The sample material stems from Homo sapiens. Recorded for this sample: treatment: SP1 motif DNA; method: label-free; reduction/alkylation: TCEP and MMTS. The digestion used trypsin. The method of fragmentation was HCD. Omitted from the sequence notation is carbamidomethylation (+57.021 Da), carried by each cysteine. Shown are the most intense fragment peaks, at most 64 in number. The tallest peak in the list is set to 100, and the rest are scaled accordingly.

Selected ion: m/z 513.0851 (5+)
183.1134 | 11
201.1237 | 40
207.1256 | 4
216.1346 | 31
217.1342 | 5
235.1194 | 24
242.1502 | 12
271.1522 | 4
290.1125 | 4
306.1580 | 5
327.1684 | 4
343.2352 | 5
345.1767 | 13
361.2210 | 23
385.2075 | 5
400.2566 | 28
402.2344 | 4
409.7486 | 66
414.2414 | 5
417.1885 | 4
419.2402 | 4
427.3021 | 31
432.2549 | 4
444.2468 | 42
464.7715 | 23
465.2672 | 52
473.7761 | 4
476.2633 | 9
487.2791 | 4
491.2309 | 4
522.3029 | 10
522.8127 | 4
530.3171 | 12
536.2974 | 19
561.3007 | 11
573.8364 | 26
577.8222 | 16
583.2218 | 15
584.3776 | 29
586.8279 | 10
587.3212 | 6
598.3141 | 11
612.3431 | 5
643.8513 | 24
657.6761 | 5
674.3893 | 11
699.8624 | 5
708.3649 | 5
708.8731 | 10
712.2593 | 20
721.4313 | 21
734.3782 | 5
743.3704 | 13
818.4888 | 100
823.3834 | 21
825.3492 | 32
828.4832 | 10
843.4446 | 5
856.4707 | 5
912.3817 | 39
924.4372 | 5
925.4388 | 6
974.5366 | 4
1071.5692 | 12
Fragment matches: 343.2352 y3, 400.2566 y4, 584.3776 y6, 721.4313 y7, 361.2210 y7 2+, 818.4888 y8, 409.7486 y8 2+, 473.7761 y9 2+, 530.3171 y10 2+, 573.8364 y11 2+, 216.1346 b2, 345.1767 b3, 444.2468 b4, 414.2414 b7 2+, 536.2974 b9 2+, 586.8279 b10 2+, 643.8513 b11 2+, 708.3649 b12 2+, 465.2672 y9-NH3 2+, 327.1684 b3-H2O, 577.8222 b10-H2O 2+, 699.8624 b12-NH3 2+, 743.3704 b13-NH3 2+, 183.1134 int SL-H2O, 201.1237 int SL, 207.1256 int PH-CO, 235.1194 int PH, 242.1502 int LQ, 271.1522 int NR, 306.1580 int PHA, 419.2402 int PHAL, 476.2633 int LQPH
Call: SKEVINRPFTNESLQPHALGPVK
Probability: 99%
Modified residues: none
Backbone bonds with an ion: 15 of 22
Protein's organism: Homo sapiens
Neutral mass: 2560.389 Da
Stretches of unproven order: S1-K2, I5-R7, P8-F9, A18-L19, P21-K23